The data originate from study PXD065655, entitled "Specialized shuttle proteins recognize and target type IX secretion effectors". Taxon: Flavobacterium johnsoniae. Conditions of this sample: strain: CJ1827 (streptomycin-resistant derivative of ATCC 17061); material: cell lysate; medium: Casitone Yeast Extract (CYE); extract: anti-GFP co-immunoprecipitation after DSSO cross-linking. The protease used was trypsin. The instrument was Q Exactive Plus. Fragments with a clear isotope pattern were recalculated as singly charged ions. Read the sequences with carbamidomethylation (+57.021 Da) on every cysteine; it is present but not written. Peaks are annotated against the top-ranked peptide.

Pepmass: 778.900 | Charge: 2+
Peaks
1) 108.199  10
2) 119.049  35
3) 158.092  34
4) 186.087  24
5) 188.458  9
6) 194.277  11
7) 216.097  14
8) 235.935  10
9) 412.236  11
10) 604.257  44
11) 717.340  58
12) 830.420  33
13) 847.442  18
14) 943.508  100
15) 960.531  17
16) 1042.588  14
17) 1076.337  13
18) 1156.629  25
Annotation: none made
ID: unassigned
Measured neutral mass: 1555.785 Da